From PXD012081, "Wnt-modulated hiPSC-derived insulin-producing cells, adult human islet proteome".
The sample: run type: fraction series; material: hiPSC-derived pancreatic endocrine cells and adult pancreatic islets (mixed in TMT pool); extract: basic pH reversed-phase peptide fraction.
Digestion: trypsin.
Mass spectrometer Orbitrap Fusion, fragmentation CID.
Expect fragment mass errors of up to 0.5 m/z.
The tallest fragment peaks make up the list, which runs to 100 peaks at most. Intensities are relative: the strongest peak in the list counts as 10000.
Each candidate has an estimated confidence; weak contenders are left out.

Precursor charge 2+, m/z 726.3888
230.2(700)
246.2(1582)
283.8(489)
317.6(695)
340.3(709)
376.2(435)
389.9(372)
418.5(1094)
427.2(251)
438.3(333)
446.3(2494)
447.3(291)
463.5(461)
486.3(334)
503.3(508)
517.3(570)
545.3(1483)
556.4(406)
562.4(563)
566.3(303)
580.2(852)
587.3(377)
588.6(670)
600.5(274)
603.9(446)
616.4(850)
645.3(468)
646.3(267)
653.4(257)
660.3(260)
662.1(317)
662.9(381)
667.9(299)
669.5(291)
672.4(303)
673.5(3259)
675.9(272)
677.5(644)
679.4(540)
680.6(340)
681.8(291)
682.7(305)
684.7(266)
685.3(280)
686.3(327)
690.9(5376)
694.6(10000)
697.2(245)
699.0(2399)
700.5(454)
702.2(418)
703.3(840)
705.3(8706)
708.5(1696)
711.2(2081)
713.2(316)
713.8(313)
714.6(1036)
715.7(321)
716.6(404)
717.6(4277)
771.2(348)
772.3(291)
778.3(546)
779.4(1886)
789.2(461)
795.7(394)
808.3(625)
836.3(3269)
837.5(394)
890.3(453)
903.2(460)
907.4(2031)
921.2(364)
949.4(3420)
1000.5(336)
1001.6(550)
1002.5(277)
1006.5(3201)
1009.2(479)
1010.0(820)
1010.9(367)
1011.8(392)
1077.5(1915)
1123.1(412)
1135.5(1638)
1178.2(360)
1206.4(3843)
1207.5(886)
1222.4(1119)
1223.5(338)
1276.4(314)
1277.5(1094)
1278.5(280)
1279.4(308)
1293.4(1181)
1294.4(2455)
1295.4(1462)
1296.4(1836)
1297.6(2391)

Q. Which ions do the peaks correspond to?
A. 246.2 y2, 503.3 y4, 616.4 y5, 779.4 y6, 907.4 y7, 1006.5 y8, 1135.5 y9, 446.3 b2, 545.3 b3, 673.5 b4, 836.3 b5, 949.4 b6, 1077.5 b7, 1206.4 b8, 1277.5 b9, 517.3 a3, 645.3 a4, 717.6 parent-H2O(2+), 447.3 b2 isotope, 1207.5 b8 isotope, 1278.5 b9 isotope

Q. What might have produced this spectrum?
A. (tmt)-SEVQYIQEAR 99%

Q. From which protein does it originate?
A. Tuftelin (TUFT1, Q9NNX1), residues 101 to 110.

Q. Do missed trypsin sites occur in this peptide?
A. No.

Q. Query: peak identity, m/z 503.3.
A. It is y4 at m/z 503.3: the last 4 residues (QEAR), charge 1+.

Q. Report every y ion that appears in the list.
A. y2, y4, y5, y6, y7, y8 and y9.